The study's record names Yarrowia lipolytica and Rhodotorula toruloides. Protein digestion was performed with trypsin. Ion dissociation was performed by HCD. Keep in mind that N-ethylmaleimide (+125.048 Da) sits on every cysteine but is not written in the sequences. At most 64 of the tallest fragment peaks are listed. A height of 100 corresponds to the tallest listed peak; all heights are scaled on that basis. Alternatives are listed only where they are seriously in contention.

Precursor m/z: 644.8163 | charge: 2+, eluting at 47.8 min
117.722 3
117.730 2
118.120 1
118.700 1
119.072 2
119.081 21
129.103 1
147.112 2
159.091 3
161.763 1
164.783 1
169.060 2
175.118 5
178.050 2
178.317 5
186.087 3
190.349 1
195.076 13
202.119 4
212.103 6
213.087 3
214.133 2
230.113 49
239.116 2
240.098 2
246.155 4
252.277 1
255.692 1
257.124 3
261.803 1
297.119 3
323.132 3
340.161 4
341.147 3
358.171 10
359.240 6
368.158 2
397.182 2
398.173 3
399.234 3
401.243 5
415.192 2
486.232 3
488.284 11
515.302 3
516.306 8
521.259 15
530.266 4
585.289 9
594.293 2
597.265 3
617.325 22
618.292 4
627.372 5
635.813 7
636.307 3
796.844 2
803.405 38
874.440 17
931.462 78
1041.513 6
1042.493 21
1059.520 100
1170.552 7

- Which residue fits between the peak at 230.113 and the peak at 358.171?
  They sit 128.058 apart, and that matches glutamine (Q) (residue mass 128.059).

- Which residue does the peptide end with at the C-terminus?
  Arginine, R.

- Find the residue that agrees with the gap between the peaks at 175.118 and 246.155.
  The separation is 71.037, consistent with alanine (A) at residue mass 71.037.

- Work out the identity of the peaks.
  y(1) +R: 175.12
y(2) +A: 246.16
y(3) +L: 359.24
y(4) +E: 488.28
y(5) +E: 617.33
y(6) +W: 803.41
y(7) +A: 874.44
y(8) +G: 931.46
y(9) +Q: 1059.52
y(9)^2: 530.27
y(10)^2 +Q: 594.29
b(2) +TQ: 230.11
b(3) +Q: 358.17
b(4) +G: 415.19
b(5) +A: 486.23
y(9)-H2O: 1041.51
y(9)-NH3: 1042.49
y(9)-H2O^2: 521.26
y(10)-NH3: 1170.55
y(10)-H2O^2: 585.29
b(2)-H2O: 212.10
b(2)-NH3: 213.09
b(3)-H2O: 340.16
b(3)-NH3: 341.15
b(4)-H2O: 397.18
a(2): 202.12
parent-H2O^2: 635.81
parent-NH3^2: 636.31
QG internal: 186.09
QQ internal: 257.12
imm. W: 159.09

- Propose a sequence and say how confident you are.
  TQQGAWEELAR [99%]

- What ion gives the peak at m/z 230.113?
  The ion b(2) accounts for m/z 230.113: the first 2 residues (TQ), charge 1+.

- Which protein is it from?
  Regulator of chromosome condensation 1/beta-lactamase-inhibitor protein II (AAT19DRAFT_12322, A0A2T0AFZ0, Rhodotorula toruloides), residues 525 to 535; the same sequence is also encoded elsewhere (other genes: 2).